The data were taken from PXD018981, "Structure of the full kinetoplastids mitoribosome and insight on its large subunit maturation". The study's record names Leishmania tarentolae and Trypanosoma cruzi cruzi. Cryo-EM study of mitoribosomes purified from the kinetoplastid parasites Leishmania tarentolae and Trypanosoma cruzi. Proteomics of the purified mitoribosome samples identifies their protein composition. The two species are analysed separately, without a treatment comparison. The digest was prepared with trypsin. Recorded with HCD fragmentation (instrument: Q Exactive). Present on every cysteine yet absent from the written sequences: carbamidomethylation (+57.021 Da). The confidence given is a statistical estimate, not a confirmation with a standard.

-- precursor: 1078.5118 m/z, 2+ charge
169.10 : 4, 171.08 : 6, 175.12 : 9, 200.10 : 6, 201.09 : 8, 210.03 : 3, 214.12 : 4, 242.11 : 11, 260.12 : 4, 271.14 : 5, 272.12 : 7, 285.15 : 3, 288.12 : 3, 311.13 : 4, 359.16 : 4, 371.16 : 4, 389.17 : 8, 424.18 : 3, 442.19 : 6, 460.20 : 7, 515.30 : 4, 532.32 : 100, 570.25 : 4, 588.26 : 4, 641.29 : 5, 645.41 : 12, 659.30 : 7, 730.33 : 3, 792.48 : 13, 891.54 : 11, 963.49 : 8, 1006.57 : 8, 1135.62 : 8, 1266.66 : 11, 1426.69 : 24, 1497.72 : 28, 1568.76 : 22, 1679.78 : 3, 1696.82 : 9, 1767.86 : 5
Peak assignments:
175.12 y1 +R
532.32 y4 +PFL
645.41 y5 +I
792.48 y6 +F
891.54 y7 +V
1006.57 y8 +D
1135.62 y9 +E
1266.66 y10 +M
1426.69 y11 +C
1497.72 y12 +A
1568.76 y13 +A
1696.82 y14 +Q
1767.86 y15 +A
260.12 b3 +TSA
389.17 b4 +E
460.20 b5 +A
588.26 b6 +Q
659.30 b7 +A
730.33 b8 +A
515.30 y4-NH3
1679.78 y14-NH3
171.08 b2-H2O
242.11 b3-H2O
371.16 b4-H2O
442.19 b5-H2O
570.25 b6-H2O
641.29 b7-H2O
200.10 internal-AQ
201.09 internal-AE
271.14 internal-AQA
272.12 internal-AEA
288.12 internal-SAE
359.16 internal-SAEA
Leading candidate: TSAEAQAACMEDVFIPFLR
Confidence in the match: 0.99
Mods: only the fixed ones
Error: +0.6 ppm
Cleavages seen: 14 of 18
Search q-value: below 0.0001
Protein: Uncharacterized protein (LtaPh_0304900, A0A640KCT2)
Measured neutral mass: 2155.009 Da